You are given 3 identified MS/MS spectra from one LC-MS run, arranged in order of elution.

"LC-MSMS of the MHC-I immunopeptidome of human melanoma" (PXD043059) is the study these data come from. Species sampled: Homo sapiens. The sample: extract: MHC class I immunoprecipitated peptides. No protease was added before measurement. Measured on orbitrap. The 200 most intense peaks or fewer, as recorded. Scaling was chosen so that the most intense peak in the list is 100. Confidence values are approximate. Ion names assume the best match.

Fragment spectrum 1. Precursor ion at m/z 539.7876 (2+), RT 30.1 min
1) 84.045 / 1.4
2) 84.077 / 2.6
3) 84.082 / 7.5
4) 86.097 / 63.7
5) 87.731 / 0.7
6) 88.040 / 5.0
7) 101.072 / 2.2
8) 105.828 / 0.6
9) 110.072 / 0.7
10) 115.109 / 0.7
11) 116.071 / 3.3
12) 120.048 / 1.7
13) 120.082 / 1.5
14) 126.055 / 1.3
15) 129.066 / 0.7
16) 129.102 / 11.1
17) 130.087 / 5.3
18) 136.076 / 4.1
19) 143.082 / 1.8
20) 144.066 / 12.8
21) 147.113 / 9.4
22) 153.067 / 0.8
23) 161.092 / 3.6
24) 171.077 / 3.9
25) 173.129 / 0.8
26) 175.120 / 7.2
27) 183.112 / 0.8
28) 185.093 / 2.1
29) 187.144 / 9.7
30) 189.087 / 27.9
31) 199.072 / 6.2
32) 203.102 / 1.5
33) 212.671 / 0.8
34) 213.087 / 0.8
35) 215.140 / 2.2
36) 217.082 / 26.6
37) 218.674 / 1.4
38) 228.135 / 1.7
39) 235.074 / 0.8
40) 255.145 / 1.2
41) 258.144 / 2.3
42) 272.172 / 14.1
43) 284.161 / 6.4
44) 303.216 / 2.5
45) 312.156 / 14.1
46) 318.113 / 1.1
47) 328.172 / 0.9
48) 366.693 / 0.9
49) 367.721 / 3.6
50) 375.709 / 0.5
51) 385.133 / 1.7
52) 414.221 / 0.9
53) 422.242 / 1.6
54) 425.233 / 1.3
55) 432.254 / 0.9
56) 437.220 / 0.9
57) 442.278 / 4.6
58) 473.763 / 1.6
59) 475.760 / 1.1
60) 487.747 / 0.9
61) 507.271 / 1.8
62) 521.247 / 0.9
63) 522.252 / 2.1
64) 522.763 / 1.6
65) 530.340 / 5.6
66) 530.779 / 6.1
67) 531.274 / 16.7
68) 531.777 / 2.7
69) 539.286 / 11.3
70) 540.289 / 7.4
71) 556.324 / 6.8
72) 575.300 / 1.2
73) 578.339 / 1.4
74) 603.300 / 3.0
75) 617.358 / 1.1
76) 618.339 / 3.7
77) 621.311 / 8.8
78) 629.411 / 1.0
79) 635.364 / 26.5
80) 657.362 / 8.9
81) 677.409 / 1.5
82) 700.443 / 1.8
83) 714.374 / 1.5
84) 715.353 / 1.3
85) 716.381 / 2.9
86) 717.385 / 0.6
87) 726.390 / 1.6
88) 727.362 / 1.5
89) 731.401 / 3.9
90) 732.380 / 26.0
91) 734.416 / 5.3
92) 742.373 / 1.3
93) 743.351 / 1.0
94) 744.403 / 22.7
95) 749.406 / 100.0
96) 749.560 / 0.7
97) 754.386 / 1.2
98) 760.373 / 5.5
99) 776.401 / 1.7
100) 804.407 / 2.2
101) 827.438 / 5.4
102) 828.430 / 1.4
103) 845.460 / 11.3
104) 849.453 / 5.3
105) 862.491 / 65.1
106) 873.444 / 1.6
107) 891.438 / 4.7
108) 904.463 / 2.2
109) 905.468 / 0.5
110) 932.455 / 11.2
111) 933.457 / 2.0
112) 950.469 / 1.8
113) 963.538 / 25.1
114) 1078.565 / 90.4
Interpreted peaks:
immonium Q-NH3 84.045
immonium K-NH3 84.082
immonium L/I 86.097
a1 88.040
immonium Q 101.072
immonium F 120.082
y1-H2O 129.102
y1-NH3 130.087
y1 147.113
int(TI-CO) 187.144
a2 189.087
b2-H2O 199.072
int(TI) 215.140
b2 217.082
int(IN) 228.135
y2-NH3 258.144
b3-H2O 312.156
int(NGR) 328.172
y6-NH3 2+ 366.693
y3 422.242
y8-NH3 2+ 473.763
prec-H2O 2+ 530.779
prec-NH3 2+ 531.274
prec-NH3 2+ 13C 531.777
y4 578.339
y5-NH3 618.339
y5 635.364
y6-NH3 732.380
y6 749.406
a7 776.401
b7 804.407
y7-NH3 845.460
y7 862.491
a8 904.463
a8 13C 905.468
b8 932.455
b8 13C 933.457
y8 963.538
prec 1078.565
Top hit: DTINGRFQK
ID confidence: secure
Lower-ranked matches: n/a

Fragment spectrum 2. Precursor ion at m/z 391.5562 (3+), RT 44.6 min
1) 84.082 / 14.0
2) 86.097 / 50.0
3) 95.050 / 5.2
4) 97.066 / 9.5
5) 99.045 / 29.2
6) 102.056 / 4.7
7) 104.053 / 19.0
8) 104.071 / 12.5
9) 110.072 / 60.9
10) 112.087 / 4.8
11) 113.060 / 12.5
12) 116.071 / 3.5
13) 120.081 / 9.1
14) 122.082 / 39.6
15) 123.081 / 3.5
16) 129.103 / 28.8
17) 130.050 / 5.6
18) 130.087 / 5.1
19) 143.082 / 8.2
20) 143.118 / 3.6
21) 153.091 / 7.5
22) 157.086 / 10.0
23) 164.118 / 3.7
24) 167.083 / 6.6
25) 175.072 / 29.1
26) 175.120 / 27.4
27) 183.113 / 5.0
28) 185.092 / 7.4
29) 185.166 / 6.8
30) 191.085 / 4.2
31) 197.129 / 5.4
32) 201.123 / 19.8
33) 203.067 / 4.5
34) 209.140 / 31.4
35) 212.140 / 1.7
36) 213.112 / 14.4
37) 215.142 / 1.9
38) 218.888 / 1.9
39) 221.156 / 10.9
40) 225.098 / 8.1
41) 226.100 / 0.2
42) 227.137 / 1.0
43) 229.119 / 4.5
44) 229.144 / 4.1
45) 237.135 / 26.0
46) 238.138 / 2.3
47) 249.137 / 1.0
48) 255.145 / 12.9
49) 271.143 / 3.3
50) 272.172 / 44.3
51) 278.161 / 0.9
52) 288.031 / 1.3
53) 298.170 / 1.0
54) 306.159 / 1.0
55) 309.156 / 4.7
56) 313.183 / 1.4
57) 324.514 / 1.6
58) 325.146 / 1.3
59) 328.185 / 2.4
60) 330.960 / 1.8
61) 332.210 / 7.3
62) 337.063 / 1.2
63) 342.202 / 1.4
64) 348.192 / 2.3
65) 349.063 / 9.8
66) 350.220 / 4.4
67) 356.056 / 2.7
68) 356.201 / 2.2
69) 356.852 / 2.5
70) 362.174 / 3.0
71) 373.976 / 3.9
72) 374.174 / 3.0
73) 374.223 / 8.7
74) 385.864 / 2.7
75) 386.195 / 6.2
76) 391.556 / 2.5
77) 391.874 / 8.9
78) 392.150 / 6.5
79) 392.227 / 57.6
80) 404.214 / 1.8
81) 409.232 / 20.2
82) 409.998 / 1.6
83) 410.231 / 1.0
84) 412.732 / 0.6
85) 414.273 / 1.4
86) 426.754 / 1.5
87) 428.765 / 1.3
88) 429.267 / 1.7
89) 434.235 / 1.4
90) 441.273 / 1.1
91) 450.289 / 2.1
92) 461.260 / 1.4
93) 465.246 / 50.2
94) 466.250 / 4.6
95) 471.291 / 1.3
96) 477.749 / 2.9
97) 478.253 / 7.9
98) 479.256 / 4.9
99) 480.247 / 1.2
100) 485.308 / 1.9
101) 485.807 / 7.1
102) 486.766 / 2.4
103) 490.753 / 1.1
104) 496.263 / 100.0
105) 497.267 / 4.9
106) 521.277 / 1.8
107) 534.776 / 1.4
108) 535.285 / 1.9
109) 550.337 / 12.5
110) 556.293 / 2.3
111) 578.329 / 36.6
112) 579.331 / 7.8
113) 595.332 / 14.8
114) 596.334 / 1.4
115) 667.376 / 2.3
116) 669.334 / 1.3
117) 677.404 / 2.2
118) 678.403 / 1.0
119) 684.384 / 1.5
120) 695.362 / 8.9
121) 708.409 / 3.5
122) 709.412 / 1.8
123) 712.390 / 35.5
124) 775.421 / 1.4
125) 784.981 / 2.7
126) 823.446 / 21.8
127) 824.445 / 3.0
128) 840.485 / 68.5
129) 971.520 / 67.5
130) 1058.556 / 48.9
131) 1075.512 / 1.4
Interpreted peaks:
immonium L/I 86.097
immonium H 110.072
immonium R-NH3 112.087
y1 175.120
int(LD-CO) 201.123
a2 209.140
int(SH) 225.098
int(SH) 13C 226.100
int(LD) 229.119
b2 237.135
b2 13C 238.138
y2-NH3 255.145
y2 272.172
y5 2+ 298.170
int(VLD) 328.185
b3-H2O 332.210
int(LDL) 342.202
b3 350.220
prec 3+ 391.556
y3 409.232
y3 13C 410.231
int(VLDL) 441.273
b4 465.246
b4 13C 466.250
y4-H2O 478.253
y4-H2O 13C 479.256
y4 496.263
y4 13C 497.267
a5 550.337
b5 578.329
b5 13C 579.331
y5 595.332
y5 13C 596.334
b6 677.404
b6 13C 678.403
y7 823.446
y7 13C 824.445
Top hit: HVLDLVSHPR
ID confidence: secure
Lower-ranked matches: n/a

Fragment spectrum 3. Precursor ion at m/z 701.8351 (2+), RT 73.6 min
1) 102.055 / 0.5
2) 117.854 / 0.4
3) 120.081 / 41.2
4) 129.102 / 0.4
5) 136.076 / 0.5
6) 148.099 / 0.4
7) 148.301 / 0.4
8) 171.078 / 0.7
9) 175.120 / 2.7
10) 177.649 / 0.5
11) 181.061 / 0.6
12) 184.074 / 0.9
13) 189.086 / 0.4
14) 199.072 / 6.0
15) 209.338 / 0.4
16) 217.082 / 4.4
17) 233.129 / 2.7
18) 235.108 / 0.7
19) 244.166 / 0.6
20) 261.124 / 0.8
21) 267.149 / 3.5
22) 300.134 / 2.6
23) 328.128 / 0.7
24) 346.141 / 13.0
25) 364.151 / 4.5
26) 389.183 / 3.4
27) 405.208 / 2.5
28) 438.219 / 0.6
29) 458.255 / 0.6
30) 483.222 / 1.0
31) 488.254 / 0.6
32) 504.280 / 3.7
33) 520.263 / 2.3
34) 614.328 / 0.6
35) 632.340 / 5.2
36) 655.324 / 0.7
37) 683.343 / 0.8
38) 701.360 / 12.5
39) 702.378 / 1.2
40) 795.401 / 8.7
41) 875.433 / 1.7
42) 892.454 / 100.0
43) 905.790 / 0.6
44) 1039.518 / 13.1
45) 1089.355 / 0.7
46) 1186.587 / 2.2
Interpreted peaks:
a1 102.055
immonium F 120.081
immonium Y 136.076
y1 175.120
a2 189.086
b2-H2O 199.072
b2 217.082
int(PY-CO) 233.129
int(SF) 235.108
int(PY) 261.124
b3-H2O 346.141
b3 364.151
int(PYQ) 389.183
y3 405.208
y7-NH3 2+ 438.219
int(PYQV) 488.254
y4 504.280
y8 2+ 520.263
y5-H2O 614.328
y5 632.340
y6 795.401
y7-NH3 875.433
y7 892.454
y8 1039.518
y9 1186.587
Top hit: ESFFPYQVTER
ID confidence: secure
Lower-ranked matches: n/a